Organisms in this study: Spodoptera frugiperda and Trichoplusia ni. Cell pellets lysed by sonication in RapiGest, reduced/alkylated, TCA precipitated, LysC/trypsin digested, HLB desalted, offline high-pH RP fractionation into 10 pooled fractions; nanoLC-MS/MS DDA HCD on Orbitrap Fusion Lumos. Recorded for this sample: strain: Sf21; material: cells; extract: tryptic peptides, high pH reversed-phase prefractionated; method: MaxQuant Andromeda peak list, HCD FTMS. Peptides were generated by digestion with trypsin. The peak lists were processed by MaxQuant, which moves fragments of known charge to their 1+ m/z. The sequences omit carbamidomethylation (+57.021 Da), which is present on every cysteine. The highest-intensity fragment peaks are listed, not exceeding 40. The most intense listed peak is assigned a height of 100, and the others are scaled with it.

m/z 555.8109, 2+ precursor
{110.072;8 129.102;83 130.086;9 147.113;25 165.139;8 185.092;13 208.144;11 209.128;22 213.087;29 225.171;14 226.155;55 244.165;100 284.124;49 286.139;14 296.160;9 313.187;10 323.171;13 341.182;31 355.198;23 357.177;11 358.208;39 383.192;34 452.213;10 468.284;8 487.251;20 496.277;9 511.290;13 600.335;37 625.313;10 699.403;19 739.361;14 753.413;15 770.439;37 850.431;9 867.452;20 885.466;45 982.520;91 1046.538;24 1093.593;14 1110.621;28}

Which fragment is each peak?
129.102 is y1-H2O, 130.086 is y1-NH3, 147.113 is y1, 185.092 is PD-CO internal, 208.144 is b2-H2O, 209.128 is b2-NH3, 213.087 is PD internal, 226.155 is b2, 244.165 is y2, 284.124 is PDA internal, 286.139 is DAV internal, 313.187 is a3, 323.171 is b3-H2O, 341.182 is b3, 357.177 is LEN internal, 358.208 is y3, 383.192 is PDAV internal, 487.251 is y4, 496.277 is PDAVL internal, 511.290 is b5, 600.335 is y5, 699.403 is y6, 753.413 is b7, 770.439 is y7, 850.431 is b8-NH3, 867.452 is b8, 885.466 is y8, 982.520 is y9, 1110.621 is p

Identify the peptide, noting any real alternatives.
{"KPDAVLENPK": "99%"}

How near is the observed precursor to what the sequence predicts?
theoretical_mz=555.8113; error=-0.7 ppm.

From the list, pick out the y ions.
y1, y2, y3, y4, y5, y6, y7, y8 and y9.

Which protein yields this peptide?
Trans-Golgi network integral membrane protein 1 (LOC118269721, A0A9R0EKV9, Spodoptera frugiperda), residues 331 to 340 (not unique: other genes encoding it, 1).

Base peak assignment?
The ion y2 accounts for m/z 244.165: the last 2 residues (PK), charge 1+.